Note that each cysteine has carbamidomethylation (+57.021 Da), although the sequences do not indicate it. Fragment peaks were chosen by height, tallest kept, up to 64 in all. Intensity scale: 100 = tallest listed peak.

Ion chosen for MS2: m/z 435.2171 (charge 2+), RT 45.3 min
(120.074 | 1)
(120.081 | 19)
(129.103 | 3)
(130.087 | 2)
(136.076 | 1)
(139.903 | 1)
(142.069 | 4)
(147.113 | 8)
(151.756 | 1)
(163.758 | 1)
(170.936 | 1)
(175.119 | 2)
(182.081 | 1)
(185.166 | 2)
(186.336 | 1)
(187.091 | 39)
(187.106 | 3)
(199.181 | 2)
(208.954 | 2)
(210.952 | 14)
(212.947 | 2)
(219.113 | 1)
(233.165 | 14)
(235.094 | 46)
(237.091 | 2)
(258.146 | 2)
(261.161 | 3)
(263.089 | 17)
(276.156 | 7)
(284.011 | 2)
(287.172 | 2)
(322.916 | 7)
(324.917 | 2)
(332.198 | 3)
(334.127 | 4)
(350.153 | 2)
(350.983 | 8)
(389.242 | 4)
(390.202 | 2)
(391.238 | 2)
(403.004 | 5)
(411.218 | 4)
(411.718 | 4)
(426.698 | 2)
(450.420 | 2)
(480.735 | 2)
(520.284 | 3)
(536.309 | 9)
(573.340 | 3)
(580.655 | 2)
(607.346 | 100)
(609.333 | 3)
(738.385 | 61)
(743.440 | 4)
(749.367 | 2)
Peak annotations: y1 = 147.113, y2 = 276.156, y3 = 389.242, y4 = 536.309, y5 = 607.346, y6 = 738.385, b2 = 263.089, b3 = 334.127, y1-H2O = 129.103, y1-NH3 = 130.087, y2-H2O = 258.146, a2 = 235.094, AF internal = 219.113, FL-CO internal = 233.165, FL internal = 261.161, AFL internal = 332.198, MAF internal = 350.153, FLE internal = 390.202, imm F = 120.081
Leading candidate: MMAFLEK (99%)
Formula: C39H64N8O10S2
Theoretical neutral mass: 868.4187 Da
Mass error: +1.1 ppm
Protein: Protein SHQ1 homolog (SHQ1, Q6PI26)
Location: 226-232
Protein's organism: Homo sapiens
Precursor neutral mass: 868.420 Da
Residues whose order the peaks leave open: none

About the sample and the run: Sampled organism(s): Homo sapiens. The peptides come from proteins digested with trypsin. Fragment ions were generated by HCD.